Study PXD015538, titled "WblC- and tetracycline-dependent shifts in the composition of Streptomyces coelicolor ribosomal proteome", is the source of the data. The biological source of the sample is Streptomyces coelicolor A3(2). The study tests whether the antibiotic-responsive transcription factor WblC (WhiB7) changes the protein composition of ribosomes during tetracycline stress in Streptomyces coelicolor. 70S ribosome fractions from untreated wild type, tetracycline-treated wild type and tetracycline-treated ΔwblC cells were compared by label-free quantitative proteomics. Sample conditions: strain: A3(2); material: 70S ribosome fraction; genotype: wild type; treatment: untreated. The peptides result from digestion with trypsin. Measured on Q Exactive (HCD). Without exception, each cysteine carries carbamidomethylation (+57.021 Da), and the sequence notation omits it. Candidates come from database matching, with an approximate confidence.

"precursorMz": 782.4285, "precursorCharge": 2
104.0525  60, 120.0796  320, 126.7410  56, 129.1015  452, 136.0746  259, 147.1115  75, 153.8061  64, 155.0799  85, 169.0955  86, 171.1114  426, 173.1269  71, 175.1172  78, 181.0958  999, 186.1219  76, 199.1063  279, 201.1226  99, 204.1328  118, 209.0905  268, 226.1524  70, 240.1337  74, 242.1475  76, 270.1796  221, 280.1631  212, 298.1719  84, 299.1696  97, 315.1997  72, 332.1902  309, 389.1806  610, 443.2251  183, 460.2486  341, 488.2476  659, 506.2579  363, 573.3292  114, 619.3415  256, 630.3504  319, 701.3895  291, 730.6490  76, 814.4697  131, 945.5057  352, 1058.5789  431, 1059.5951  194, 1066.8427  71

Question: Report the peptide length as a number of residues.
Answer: 16 residues.

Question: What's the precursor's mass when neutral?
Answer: Taking the proton mass 1.00728 off the m/z and then multiplying by 2 gives 1562.842 Da.

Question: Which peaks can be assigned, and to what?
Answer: 147.1115 = y1 +K | 204.1328 = y2 +G | 332.1902 = y4 +GA | 460.2486 = y5 +Q | 573.3292 = y6 +L | 630.3504 = y7 +G | 701.3895 = y8 +A | 814.4697 = y9 +L | 945.5057 = y10 +M | 209.0905 = b2 +(pyro)-QP | 506.2579 = b5 +PTV | 619.3415 = b6 +I | 129.1015 = y1-H2O | 186.1219 = y2-H2O | 443.2251 = y5-NH3 | 389.1806 = b4-H2O | 488.2476 = b5-H2O | 181.0958 = a2 | 171.1114 = GL internal | 173.1269 = TV-CO internal | 199.1063 = PT internal | 201.1226 = TV internal | 242.1475 = LQ internal | 280.1631 = PTV-H2O internal | 298.1719 = PTV internal | 299.1696 = GLQ internal | 104.0525 = immonium M

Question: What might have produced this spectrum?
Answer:
#1 (pyro)-QPPTVIMLAGLQGAGK: 0.99